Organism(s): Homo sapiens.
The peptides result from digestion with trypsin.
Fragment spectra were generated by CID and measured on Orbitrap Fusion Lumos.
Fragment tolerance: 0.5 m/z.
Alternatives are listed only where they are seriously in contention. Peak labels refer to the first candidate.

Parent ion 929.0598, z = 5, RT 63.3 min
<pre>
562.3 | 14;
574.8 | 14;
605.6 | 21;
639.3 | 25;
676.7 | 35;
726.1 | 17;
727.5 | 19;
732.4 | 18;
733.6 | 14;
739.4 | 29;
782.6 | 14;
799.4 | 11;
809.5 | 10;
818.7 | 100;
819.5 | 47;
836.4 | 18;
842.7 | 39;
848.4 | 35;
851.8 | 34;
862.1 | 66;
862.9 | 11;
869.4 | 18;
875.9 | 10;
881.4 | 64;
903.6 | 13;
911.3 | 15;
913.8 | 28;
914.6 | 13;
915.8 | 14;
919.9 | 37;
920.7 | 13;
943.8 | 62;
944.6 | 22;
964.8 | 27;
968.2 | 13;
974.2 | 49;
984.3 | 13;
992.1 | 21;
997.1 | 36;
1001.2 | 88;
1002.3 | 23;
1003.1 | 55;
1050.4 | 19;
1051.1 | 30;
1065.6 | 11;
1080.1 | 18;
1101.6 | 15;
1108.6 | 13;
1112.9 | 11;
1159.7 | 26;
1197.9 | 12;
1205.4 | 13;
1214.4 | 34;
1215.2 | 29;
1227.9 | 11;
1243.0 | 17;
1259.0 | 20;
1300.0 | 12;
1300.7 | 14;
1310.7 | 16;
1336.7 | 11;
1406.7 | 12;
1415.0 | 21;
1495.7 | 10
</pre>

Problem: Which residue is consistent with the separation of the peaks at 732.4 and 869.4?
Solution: That is a gap of 137.0, so it matches histidine (H) (residue mass 137.1).

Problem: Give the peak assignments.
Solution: 1336.7 (y9), 818.7 (y12^2 +PSD), 862.1 (y13^2 +S), 1001.2 (y15^2 +DY), 1214.4 (y19^2), 1243.0 (y20^2 +G), 1300.0 (y21^2 +N), 1415.0 (y23^2 +TE), 732.4 (b4), 869.4 (b5 +H), 676.7 (b11^2), 726.1 (b12^2 +V), 782.6 (b13^2 +L), 848.4 (b22^3), 881.4 (b23^3 +V), 919.9 (b24^3 +D), 974.2 (b25^3 +Y), 1003.1 (b26^3 +S), 943.8 (y23^3 or y14^2)

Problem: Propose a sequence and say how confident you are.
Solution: [TMTpro]-QSPDHPTVGAGVLHITENGPTEVDYSPSDMQDSSLSHK[TMTpro]
Estimated probability: 99%
Lower-ranked matches: none close

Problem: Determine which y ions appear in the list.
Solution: y9, y12, y13, y15, y19, y20, y21 and y23.

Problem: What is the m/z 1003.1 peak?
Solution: Peak at m/z 1003.1, assigned b26^3: the first 26 residues (QSPDHPTVGAGVLHITENGPTEVDYS), charge 3+.

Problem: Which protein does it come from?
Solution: Microtubule-associated protein 1B (MAP1B, P46821), residues 1665 to 1702.

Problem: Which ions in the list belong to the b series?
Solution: b4, b5, b11, b12, b13, b22, b23, b24, b25 and b26.